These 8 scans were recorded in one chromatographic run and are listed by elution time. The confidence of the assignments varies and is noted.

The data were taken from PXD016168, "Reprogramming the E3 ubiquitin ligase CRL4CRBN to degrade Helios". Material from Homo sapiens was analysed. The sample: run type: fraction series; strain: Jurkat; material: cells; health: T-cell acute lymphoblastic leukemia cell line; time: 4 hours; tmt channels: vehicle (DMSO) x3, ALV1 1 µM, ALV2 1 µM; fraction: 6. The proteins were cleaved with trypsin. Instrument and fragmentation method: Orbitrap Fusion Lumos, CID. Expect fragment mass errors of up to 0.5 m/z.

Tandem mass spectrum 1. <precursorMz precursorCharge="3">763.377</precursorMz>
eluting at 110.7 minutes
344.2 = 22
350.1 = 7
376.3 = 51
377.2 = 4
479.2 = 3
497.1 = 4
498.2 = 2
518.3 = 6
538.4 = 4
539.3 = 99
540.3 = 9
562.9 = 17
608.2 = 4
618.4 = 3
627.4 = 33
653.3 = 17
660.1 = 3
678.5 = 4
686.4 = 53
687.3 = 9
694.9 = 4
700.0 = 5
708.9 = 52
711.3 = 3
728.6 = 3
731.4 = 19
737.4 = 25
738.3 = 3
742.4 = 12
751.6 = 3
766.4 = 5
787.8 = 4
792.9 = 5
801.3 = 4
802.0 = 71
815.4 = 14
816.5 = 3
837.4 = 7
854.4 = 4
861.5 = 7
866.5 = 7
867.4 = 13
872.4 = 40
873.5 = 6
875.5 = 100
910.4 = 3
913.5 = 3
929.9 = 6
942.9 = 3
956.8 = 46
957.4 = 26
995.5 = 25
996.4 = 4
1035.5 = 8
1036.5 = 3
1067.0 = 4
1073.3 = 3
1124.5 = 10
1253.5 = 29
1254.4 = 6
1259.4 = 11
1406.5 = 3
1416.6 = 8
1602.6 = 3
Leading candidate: (tmt)-NPDD(-h2o)ITQEEYGEFYK(tmt) (0.75); alternatively (tmt)-NPD(-h2o)DITQEEYGEFYK(tmt) (0.10)
The fragments leave the site open.
Protein: Heat shock protein HSP 90-beta (HSP90AB1, P08238) | Measured neutral mass: 2287.109 Da
Peak assignments for the leading candidate: 376.3 y(1), 539.3 y(2), 686.4 y(3), 815.4 y(4), 872.4 y(5), 1035.5 y(6), 518.3 y(6)^2, 711.3 y(9)^2, 344.2 b(1), 653.3 b(4), 766.4 b(5), 867.4 b(6), 995.5 b(7), 1124.5 b(8), 562.9 b(8)^2, 1253.5 b(9), 627.4 b(9)^2, 1416.6 b(10), 708.9 b(10)^2, 737.4 b(11)^2, 1602.6 b(12), 802.0 b(12)^2, 875.5 b(13)^2, 956.8 b(14)^2, 854.4 y(5)-18, 618.4 b(9)-18^2, 700.0 b(10)-18^2, 792.9 b(12)-18^2, 866.5 b(13)-18^2, 377.2 y(1) iso1, 540.3 y(2) iso1, 687.3 y(3) iso1, 816.5 y(4) iso1, 873.5 y(5) iso1, 996.4 b(7) iso1, 1036.5 y(6) iso1, 1254.4 b(9) iso1

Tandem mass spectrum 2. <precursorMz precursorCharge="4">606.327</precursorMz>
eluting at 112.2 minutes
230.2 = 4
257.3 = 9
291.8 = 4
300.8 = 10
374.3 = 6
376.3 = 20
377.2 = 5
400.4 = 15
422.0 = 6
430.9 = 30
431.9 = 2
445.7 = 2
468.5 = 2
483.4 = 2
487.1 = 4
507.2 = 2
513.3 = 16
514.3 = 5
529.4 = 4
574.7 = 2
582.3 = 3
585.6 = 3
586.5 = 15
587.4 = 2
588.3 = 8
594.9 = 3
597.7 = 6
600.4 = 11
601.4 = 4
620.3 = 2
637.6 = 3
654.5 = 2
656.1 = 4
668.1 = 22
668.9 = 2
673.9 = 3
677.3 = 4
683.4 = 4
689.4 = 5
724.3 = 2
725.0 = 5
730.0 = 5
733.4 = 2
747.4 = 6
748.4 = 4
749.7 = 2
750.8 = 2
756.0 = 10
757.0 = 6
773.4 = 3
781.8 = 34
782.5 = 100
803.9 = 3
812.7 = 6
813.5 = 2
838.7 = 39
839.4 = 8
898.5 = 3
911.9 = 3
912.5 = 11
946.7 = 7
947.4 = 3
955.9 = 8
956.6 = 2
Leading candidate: unknown
Measured neutral mass: 2421.279 Da

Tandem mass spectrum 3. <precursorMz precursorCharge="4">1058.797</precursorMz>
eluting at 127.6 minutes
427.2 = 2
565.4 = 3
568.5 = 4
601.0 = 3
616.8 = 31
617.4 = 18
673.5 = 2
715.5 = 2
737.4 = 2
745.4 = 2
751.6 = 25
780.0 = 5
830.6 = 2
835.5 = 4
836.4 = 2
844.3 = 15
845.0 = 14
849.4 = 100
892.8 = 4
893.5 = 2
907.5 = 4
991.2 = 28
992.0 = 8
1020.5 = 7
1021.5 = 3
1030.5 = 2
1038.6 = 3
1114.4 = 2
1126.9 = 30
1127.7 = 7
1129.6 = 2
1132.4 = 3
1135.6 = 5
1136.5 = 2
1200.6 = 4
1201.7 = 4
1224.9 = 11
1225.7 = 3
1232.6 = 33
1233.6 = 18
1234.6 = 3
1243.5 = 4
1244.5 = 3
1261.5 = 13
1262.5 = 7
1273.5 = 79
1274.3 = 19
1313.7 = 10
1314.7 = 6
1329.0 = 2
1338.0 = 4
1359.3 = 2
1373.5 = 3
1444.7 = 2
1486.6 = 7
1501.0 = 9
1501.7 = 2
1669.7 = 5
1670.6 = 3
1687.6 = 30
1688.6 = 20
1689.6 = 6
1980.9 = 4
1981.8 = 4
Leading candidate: EEEEEEK(tmt)EPEAEPPVPPQVSVEVALPPPAEHEVK(tmt) (0.90)
Mods: a TMT 6/10/11-plex tag on K7 and a TMT 6/10/11-plex tag on K34 | Protein: Apoptotic chromatin condensation inducer in the nucleus (ACIN1, Q9UKV3) | Measured neutral mass: 4231.159 Da
Peak assignments: 1038.6 y(7), 1135.6 y(8), 568.5 y(8)^2, 1232.6 y(9), 616.8 y(9)^2, 673.5 y(10)^2, 1126.9 y(19)^2, 751.6 y(19)^3, 1224.9 y(21)^2, 1273.5 y(22)^2, 849.4 y(22)^3, 1338.0 y(23)^2, 1373.5 y(24)^2, 1132.4 b(7), 1261.5 b(8), 780.0 b(11)^2, 1687.6 b(12), 844.3 b(12)^2, 1980.9 b(15), 1201.7 b(19)^2, 1359.3 b(22)^2, 1501.0 b(25)^2, 1114.4 b(7)-18, 1243.5 b(8)-18, 1669.7 b(12)-18, 991.2 b(15)^2 or y(26)^3, 1136.5 y(8) iso1, 1233.6 y(9) iso1, 1262.5 b(8) iso1, 1688.6 b(12) iso1, 1981.8 b(15) iso1

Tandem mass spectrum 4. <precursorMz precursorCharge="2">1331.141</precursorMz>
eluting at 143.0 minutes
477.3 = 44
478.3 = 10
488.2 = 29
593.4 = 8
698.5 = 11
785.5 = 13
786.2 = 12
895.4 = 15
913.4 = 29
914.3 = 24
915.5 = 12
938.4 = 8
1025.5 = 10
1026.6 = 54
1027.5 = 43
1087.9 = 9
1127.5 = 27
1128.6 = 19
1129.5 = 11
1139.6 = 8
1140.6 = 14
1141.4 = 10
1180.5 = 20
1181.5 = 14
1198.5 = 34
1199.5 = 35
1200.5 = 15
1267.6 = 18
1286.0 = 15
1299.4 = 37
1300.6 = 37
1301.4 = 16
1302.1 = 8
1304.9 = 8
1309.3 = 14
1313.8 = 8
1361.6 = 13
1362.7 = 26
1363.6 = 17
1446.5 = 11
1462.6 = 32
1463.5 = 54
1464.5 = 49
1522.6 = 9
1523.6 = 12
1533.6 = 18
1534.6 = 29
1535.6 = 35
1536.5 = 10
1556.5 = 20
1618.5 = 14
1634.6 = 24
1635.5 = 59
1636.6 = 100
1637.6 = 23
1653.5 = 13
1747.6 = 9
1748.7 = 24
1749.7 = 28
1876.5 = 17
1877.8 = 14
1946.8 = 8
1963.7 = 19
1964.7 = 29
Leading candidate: (tmt)-EEPLSQITAYC(cam)N(deam)SC(cam)WDTK(tmt) (0.60); alternatively (tmt)-EEPLSQITAYC(cam)NSC(cam)WDTK(tmt) at M+1 (0.30)
The extra dalton could be deamidation or an isotope peak.
Protein: E3 ubiquitin-protein ligase RNF213 (RNF213, Q63HN8) | Measured neutral mass: 2660.267 Da
Peak assignments for the leading candidate: 477.3 y(2), 938.4 y(5), 1025.5 y(6), 1140.6 y(7), 1463.5 y(9), 1534.6 y(10), 1635.5 y(11), 1748.7 y(12), 1963.7 y(14), 488.2 b(2), 698.5 b(4), 785.5 b(5), 913.4 b(6), 1026.6 b(7), 1127.5 b(8), 1198.5 b(9), 1361.6 b(10), 1636.6 b(12), 1446.5 y(9)-17, 1946.8 y(14)-17, 895.4 b(6)-18, 1180.5 b(9)-18, 478.3 y(2) iso1, 1027.5 b(7) iso1, 1128.6 b(8) iso1, 1141.4 y(7) iso1, 1181.5 b(9)-18 iso1, 1464.5 y(9) iso1, 1535.6 y(10) iso1, 1637.6 b(12) iso1, 1749.7 y(12) iso1, 1964.7 y(14) iso1

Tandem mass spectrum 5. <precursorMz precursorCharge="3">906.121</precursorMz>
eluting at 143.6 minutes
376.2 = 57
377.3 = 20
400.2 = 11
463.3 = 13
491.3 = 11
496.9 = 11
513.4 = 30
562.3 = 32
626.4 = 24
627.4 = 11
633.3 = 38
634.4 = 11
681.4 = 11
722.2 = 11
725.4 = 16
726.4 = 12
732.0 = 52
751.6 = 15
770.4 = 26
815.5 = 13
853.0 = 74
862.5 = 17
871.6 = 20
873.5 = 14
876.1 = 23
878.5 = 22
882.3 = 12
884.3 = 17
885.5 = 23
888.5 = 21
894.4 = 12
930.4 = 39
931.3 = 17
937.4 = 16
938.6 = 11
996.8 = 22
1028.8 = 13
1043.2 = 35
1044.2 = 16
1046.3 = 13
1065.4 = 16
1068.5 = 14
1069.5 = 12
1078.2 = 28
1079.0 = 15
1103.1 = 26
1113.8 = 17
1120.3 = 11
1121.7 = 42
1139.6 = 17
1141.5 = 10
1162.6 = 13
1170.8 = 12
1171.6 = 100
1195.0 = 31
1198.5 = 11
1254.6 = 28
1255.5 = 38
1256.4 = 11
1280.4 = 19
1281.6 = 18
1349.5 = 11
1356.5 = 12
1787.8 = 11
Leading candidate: (tmt)-VAILVDD(-h2o)MADTC(cam)GTIC(cam)HAADK(tmt) (0.70); alternatively (tmt)-VAILVD(-h2o)DMADTC(cam)GTIC(cam)HAADK(tmt) (0.20)
The fragments leave the site open.
Measured neutral mass: 2715.341 Da
Peak assignments for the leading candidate: 376.2 y(1), 491.3 y(2), 562.3 y(3), 633.3 y(4), 770.4 y(5), 930.4 y(6), 681.4 y(10)^2, 732.0 y(11)^2, 996.8 y(16)^2, 1046.3 y(17)^2, 1195.0 y(20)^2, 400.2 b(2), 513.4 b(3), 626.4 b(4), 725.4 b(5), 937.4 b(7), 1068.5 b(8), 1139.6 b(9), 1254.6 b(10), 894.4 b(15)^2, 1078.2 b(18)^2, 1113.8 b(19)^2, 377.3 y(1) iso1, 627.4 b(4) iso1, 634.4 y(4) iso1, 931.3 y(6) iso1, 938.6 b(7) iso1, 1069.5 b(8) iso1

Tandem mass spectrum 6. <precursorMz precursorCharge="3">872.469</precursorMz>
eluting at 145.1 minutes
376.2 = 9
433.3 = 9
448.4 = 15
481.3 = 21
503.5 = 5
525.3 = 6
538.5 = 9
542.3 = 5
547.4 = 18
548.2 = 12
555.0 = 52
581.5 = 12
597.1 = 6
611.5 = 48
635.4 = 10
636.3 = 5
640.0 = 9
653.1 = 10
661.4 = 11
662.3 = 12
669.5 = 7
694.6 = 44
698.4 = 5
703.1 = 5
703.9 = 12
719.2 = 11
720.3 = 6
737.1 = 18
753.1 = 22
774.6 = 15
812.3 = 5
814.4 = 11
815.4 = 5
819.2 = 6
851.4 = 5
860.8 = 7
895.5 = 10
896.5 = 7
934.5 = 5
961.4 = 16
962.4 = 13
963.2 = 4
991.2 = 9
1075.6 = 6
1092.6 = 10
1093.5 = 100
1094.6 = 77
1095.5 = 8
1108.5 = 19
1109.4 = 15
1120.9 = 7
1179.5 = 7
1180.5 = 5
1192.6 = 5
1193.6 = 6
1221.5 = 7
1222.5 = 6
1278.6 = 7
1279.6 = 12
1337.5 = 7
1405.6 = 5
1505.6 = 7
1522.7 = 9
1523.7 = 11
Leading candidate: (tmt)-N(-nh3)TNGSQFFITTVPTPHLDGK(tmt) (0.45); alternatively (tmt)-NTN(-nh3)GSQFFITTVPTPHLDGK(tmt) (0.25)
The fragments leave the site open.
Measured neutral mass: 2614.385 Da
Peak assignments for the leading candidate: 376.2 y(1), 433.3 y(2), 661.4 y(4), 895.5 y(6), 448.4 y(6)^2, 1093.5 y(8), 547.4 y(8)^2, 1192.6 y(9), 542.3 b(3), 814.4 b(6), 961.4 b(7), 481.3 b(7)^2, 1108.5 b(8), 555.0 b(8)^2, 1221.5 b(9), 611.5 b(9)^2, 662.3 b(10)^2, 1522.7 b(12), 860.8 b(14)^2, 1075.6 y(8)-18, 525.3 b(3)-17, 653.1 b(10)-18^2, 1405.6 b(11)-18, 753.1 b(12)-18^2, 1193.6 a(9), 815.4 b(6) iso1, 896.5 y(6) iso1, 1109.4 b(8) iso1, 1222.5 b(9) iso1

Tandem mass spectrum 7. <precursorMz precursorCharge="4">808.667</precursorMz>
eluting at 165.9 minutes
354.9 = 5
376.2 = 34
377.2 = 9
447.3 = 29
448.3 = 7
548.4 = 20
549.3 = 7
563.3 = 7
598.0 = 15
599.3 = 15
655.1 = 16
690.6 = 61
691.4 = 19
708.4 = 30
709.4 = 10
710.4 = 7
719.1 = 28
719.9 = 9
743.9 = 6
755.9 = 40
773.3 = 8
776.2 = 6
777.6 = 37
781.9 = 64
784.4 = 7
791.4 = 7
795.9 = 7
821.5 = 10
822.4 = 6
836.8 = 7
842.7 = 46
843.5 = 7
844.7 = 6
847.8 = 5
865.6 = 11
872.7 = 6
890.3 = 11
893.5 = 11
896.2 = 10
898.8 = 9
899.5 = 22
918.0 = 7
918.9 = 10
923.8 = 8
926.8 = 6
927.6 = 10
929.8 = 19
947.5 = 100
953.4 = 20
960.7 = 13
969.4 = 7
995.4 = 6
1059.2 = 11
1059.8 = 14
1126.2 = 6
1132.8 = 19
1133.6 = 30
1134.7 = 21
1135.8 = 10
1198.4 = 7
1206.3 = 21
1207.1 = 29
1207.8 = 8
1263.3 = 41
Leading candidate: (tmt)-HTGPGILSMANAGPNTNGS(-h2o)QFFIC(cam)TAK(tmt) (0.55); alternatively (tmt)-HTGPGILSMANAGPNT(-h2o)NGSQFFIC(cam)TAK(tmt) (0.30)
The fragments leave the site open.
Protein: Peptidyl-prolyl cis-trans isomerase A (PPIA, P62937) | Measured neutral mass: 3230.639 Da
Peak assignments for the leading candidate: 376.2 y(1), 447.3 y(2), 548.4 y(3), 708.4 y(4), 354.9 y(4)^2, 821.5 y(5), 898.8 y(14)^2, 598.0 b(10)^2, 655.1 b(11)^2, 690.6 b(12)^2, 719.1 b(13)^2, 960.7 b(18)^2, 1059.2 b(20)^2, 1132.8 b(21)^2, 1206.3 b(22)^2, 918.0 y(15)-18^2, 377.2 y(1) iso1, 448.3 y(2) iso1, 549.3 y(3) iso1, 709.4 y(4) iso1, 822.4 y(5) iso1

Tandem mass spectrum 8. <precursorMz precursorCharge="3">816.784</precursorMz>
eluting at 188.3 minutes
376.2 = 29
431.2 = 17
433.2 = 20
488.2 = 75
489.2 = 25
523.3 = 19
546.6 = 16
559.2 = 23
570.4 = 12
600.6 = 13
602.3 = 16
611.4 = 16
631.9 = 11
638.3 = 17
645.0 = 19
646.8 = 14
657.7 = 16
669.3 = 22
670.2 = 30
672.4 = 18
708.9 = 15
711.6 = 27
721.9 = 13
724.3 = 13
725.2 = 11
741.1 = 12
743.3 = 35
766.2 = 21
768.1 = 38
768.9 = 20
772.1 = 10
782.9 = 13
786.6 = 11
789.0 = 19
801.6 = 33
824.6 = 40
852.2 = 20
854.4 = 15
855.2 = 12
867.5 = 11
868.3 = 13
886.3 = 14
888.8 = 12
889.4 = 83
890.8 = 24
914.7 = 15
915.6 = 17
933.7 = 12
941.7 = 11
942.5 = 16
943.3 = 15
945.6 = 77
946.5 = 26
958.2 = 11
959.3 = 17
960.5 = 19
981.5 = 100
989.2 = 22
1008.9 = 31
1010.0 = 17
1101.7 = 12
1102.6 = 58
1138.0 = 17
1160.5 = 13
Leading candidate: (tmt)-MAAVLEYLTAEILELAGNAAR (0.90)
Mods: a TMT 6/10/11-plex tag on the N-terminus | Measured neutral mass: 2447.330 Da | Termini: one end was not made by the enzyme
Peak assignments: 431.2 y(4), 488.2 y(5), 559.2 y(6), 672.4 y(7), 801.6 y(8), 867.5 y(16)^2, 1008.9 y(19)^2, 602.3 b(4), 646.8 b(10)^2, 711.6 b(11)^2, 768.1 b(12)^2, 824.6 b(13)^2, 889.4 b(14)^2, 945.6 b(15)^2, 981.5 b(16)^2, 1102.6 b(19)^2 or b(8)-18, 489.2 y(5) iso1